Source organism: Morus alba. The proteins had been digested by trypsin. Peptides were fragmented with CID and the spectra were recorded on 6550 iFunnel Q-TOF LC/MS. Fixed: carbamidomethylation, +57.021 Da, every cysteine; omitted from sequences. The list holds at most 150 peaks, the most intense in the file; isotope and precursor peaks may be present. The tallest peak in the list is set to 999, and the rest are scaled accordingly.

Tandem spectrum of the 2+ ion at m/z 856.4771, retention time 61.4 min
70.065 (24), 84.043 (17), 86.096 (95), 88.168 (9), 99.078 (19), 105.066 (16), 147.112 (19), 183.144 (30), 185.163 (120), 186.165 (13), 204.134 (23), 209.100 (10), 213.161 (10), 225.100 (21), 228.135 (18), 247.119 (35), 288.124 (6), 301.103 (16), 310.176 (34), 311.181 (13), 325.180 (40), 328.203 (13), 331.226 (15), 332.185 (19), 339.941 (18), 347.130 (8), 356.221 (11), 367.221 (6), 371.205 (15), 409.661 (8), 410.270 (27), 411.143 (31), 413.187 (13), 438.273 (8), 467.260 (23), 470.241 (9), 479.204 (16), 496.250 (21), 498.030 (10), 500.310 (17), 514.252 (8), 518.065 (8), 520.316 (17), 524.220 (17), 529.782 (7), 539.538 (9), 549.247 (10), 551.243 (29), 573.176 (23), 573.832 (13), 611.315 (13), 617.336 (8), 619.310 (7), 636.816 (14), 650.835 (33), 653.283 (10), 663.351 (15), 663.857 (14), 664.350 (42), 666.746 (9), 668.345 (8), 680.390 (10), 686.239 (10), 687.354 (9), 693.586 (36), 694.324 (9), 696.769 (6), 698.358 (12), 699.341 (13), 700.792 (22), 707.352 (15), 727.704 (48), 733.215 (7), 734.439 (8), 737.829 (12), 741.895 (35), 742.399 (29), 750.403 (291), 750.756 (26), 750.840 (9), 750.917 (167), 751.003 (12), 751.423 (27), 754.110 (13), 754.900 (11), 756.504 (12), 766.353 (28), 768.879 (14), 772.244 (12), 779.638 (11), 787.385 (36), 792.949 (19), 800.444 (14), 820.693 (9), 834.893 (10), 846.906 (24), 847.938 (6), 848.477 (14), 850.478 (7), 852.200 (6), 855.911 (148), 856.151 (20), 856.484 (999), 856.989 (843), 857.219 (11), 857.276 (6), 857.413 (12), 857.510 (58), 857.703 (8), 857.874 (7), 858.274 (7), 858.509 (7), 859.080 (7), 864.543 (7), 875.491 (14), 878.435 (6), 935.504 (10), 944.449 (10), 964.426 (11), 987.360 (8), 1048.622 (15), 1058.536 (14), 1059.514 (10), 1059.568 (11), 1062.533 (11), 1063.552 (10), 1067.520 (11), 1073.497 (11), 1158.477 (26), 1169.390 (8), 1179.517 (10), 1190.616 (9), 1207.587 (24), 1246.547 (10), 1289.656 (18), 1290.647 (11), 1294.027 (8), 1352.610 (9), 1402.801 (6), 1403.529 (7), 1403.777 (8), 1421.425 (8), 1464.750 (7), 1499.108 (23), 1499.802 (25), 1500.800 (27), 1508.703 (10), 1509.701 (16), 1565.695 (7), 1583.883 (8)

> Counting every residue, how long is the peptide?
14 residues.

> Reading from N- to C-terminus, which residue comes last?
K, that is, lysine.

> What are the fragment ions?
147.112 y(1)
310.176 y(2)
496.250 y(3)
664.350 y(5)
1062.533 y(8)
1289.656 y(10)
1499.802 y(12)
750.403 y(12)^2+
213.161 b(2)
1048.622 b(9)
1402.801 b(12)
636.816 y(10)-NH3^2+
741.895 y(12)-NH3^2+
520.316 b(5)-NH3
875.491 b(8)-NH3
185.163 a(2)
856.484 p^2+
70.065 imm P
84.043 imm Q-NH3
86.096 imm L/I
186.165 a(2) isotope
311.181 y(2) isotope
742.399 y(12)-NH3^2+ isotope
856.989 p^2+ isotope
1500.800 y(12) isotope

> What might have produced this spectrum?
  LVPINLQNRPAWYK	90%

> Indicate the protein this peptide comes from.
glutathione transferase (L484_005714, W9QWL1, Morus notabilis), residues 58 to 71.

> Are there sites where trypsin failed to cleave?
No, none.

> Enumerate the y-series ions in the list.
y1, y2, y3, y5, y8, y10 and y12.